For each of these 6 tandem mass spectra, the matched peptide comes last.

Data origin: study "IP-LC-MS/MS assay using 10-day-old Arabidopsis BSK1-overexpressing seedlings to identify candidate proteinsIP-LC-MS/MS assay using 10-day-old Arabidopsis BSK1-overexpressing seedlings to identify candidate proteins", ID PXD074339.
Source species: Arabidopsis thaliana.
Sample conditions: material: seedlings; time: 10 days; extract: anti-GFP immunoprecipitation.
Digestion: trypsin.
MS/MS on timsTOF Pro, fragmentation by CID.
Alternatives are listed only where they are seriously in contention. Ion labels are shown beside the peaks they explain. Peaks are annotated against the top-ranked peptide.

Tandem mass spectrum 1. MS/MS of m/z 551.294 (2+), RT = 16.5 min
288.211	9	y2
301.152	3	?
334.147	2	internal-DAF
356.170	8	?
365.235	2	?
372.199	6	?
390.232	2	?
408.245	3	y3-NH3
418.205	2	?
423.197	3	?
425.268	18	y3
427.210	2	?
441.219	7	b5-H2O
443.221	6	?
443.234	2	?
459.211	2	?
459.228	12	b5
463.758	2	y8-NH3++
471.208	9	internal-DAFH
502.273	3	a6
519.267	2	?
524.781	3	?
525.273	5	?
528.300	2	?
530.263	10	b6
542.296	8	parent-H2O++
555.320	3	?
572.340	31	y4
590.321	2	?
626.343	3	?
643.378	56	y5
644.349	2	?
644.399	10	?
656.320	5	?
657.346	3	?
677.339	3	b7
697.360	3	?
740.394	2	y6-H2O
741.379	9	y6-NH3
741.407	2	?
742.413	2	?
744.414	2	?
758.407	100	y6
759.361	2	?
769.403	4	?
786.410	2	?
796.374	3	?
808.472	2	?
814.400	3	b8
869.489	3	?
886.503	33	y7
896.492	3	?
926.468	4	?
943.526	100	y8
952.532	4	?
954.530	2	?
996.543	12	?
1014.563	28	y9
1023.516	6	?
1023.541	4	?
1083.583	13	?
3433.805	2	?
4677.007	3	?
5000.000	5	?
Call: SAGKDAFHLR (secure, 99%)
Intensity explained: 73%

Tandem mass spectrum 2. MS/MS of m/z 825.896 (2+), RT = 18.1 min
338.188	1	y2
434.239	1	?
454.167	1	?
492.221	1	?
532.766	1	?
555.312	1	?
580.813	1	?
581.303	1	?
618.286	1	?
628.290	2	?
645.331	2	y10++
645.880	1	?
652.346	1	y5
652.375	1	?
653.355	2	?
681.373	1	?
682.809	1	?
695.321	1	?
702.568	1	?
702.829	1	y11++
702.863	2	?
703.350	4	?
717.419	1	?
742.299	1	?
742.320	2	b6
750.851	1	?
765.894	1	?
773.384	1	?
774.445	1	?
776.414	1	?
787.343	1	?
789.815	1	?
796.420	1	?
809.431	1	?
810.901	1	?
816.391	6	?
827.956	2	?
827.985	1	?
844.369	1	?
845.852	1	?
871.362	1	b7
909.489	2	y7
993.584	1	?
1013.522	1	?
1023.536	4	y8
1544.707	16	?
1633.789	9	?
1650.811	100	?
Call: FVDEHNEKNLSYR (probable, 90%)
Intensity explained: 7%

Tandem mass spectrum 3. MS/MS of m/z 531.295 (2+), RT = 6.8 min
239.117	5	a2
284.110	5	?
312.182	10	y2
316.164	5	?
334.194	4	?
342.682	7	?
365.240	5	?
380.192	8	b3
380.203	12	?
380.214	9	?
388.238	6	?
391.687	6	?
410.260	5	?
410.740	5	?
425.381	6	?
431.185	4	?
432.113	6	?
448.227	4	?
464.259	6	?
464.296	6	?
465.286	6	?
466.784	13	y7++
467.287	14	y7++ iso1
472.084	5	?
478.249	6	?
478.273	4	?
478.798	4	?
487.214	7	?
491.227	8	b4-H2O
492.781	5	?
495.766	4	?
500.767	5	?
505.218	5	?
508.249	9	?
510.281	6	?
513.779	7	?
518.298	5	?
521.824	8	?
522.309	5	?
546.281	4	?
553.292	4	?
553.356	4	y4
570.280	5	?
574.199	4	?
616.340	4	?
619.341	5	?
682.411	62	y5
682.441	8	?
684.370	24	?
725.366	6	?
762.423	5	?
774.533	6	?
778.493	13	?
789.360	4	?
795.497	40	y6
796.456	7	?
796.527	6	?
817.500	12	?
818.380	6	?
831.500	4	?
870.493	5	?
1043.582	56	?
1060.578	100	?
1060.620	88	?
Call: EHIEKLHR (probable, 95%)
Intensity explained: 22%

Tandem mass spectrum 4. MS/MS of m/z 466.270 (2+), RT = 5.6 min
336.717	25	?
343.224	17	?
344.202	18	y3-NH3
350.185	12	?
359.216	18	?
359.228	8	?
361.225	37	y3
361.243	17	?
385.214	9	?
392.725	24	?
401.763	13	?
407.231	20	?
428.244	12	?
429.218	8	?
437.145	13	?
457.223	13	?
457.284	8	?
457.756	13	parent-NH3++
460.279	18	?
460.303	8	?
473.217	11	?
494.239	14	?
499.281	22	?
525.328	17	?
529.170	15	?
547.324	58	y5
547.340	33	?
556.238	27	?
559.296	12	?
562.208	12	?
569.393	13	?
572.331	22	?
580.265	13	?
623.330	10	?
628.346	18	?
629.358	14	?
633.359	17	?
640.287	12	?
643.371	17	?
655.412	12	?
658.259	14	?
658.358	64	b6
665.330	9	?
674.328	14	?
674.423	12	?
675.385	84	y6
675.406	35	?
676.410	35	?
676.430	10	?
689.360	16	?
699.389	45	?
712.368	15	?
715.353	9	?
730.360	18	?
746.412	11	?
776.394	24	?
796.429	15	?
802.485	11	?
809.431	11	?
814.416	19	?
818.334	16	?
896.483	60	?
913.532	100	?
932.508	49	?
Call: QKQSVSVR (secure, 99%)
Intensity explained: 20%

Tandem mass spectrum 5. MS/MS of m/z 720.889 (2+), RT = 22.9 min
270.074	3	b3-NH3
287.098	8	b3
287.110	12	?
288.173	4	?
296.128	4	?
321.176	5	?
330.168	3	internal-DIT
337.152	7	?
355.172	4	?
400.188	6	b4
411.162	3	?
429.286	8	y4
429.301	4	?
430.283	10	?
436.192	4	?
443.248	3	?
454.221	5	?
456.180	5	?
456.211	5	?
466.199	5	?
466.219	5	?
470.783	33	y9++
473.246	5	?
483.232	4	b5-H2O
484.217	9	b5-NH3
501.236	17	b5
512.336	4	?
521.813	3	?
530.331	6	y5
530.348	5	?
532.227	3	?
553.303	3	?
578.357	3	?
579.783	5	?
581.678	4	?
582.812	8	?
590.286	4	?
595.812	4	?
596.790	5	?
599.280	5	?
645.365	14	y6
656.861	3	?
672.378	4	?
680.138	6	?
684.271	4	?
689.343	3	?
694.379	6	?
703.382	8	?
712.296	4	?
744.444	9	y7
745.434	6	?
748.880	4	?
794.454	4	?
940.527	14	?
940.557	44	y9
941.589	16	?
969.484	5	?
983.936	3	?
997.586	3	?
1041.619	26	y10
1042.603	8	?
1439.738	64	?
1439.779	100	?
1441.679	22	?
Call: GNDITPVVDTPGKK (probable, 90%)
Intensity explained: 31%

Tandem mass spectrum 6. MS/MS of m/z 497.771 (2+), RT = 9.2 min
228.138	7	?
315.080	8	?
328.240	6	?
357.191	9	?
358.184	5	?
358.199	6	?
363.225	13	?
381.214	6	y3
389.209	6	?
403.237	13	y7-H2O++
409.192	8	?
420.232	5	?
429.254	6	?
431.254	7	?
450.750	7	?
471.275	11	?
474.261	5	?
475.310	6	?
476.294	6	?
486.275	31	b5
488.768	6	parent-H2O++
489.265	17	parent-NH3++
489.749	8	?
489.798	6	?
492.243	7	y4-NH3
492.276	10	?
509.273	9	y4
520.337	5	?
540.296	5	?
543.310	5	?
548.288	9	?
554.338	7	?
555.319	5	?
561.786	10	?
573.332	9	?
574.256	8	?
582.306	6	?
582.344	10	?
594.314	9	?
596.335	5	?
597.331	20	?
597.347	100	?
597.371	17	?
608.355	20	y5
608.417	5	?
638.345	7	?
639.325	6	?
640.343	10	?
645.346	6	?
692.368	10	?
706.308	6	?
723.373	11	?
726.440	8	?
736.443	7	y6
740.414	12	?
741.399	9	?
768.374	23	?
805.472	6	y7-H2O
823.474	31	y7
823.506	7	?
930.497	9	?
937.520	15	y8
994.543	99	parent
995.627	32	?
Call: GNSKVQFSK (secure, 99%)
Intensity explained: 33%